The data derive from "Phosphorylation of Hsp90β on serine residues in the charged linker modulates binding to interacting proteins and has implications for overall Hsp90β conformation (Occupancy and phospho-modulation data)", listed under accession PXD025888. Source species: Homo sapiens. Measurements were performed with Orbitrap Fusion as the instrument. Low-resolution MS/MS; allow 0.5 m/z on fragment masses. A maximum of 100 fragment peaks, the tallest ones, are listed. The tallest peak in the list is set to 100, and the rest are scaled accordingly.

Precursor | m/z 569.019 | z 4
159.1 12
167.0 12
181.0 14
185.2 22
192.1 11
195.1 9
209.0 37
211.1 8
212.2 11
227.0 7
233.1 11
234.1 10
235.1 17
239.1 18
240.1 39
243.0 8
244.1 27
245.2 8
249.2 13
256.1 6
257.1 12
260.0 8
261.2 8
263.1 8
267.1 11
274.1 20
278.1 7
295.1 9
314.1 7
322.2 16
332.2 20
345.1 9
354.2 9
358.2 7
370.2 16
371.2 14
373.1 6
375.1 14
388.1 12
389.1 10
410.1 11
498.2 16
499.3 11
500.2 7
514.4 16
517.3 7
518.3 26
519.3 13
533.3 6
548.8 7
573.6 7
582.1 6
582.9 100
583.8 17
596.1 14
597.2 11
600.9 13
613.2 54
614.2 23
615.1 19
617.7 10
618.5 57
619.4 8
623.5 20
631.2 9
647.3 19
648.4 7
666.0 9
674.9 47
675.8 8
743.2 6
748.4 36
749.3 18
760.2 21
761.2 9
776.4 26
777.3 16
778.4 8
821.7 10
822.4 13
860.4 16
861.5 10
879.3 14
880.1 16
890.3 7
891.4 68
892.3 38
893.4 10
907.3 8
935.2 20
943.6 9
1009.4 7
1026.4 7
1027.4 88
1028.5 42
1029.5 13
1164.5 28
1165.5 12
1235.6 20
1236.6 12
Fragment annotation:
185.2 y1
332.2 y2
518.3 y3
647.3 y4
776.4 y5
891.4 y6
1027.4 y7
514.4 y7^2
1164.5 y8
582.9 y8^2
1235.6 y9
618.5 y9^2
674.9 y10^2
748.4 y11^2
943.6 y14^2
257.1 b2
388.1 b3
631.2 b5
314.1 y2-18
239.1 b2-18
240.1 b2-17
370.2 b3-18
498.2 b4-18
613.2 b5-18
907.3 b7-18
159.1 immonium W
648.4 y4 13C
777.3 y5 13C
892.3 y6 13C
1028.5 y7 13C
1165.5 y8 13C
1236.6 y9 13C
ID: QQMQDFFLAHK[+8.0142]DEEWFR[+10.0083] (99%)
PTMs: a heavy SILAC label on K11 and a heavy SILAC label on R17 | Theoretical neutral mass: 2272.0490 Da | Matched intensity: 53% | Bond coverage: 14 of 16 | Protein: Serrate RNA effector molecule homolog (SRRT, Q9BXP5) | Residues: 182-198 | Species: Homo sapiens | Measured neutral mass: 2272.047 Da | Stretches of unproven order: Q4-D5